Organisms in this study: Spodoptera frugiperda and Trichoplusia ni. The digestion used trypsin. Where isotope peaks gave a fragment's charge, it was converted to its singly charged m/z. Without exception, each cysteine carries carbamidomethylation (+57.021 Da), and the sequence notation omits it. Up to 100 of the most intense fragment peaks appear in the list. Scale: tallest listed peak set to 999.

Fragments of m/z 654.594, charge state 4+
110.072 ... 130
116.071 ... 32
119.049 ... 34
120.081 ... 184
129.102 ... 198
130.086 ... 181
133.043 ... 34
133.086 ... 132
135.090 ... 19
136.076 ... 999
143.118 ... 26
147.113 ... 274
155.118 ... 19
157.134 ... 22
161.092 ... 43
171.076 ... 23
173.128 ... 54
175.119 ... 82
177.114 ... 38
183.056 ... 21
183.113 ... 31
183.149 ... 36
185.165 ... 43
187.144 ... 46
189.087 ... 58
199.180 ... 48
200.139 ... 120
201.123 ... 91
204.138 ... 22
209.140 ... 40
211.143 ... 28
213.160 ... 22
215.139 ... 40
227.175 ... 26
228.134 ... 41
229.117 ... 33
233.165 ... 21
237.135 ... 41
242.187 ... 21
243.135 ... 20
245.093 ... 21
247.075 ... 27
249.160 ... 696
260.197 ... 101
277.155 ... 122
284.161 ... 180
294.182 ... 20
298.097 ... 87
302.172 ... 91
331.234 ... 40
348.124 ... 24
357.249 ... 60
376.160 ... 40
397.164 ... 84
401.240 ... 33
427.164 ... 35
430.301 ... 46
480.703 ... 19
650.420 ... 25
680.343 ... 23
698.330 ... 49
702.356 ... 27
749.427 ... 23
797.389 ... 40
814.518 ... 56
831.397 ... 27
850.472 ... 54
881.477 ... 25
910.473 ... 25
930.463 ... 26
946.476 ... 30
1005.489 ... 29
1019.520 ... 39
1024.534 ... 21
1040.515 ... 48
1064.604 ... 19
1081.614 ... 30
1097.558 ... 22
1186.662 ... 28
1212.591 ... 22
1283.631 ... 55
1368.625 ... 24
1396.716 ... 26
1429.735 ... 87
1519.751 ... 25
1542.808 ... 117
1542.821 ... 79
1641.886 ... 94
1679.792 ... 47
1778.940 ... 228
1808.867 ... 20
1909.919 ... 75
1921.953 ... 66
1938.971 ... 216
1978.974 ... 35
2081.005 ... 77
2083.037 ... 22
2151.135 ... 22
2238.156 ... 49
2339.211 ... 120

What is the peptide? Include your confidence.
* YITSLVCHVLNENEEIRDVALK, probability 99%

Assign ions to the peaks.
y1 (147.11), y2 (260.20), y3 (331.23), y4 (430.30), y7 (814.52), y10 (1186.66), y13 (1542.81), y14 (1641.89), y15 (1778.94), y16 (1938.97), y17^2 (1019.52), y18 (2151.14), y19 (2238.16), y20 (2339.21), b2 (277.16), b12 (1429.74), y1-18 (129.10), y1-17 (130.09), y2-18 (242.19), y16-17 (1921.95), b11-17 (1283.63), a2 (249.16), int. TS-28 (161.09), int. TS-18 (171.08), int. SL-28 (173.13), int. SL-18 (183.11), int. LV-28 (185.17), int. IT-28 (187.14), int. TS (189.09), int. LN-28 (200.14), int. SL (201.12), int. HV-28 (209.14), int. LV (213.16), int. IT (215.14), int. LN (228.13), int. HV (237.14), int. EI (243.14), int. ITS-18 (284.16), int. CH (298.10), int. ITS (302.17), int. VCH (397.16), int. TSLV (401.24), H immonium (110.07), C(cam) immonium (133.04), Y immonium (136.08)

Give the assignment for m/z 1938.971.
The peak at m/z 1938.971 is assigned to y16, which represents the last 16 residues (CHVLNENEEIRDVALK), charge 1+.

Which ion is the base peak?
The annotation at m/z 136.076 is Y immonium, which stands for the immonium ion of tyrosine.

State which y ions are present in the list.
y1, y2, y3, y4, y7, y10, y13, y14, y15, y16, y17, y18, y19 and y20.

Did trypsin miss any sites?
The chain stayed uncut after R17, which makes 1.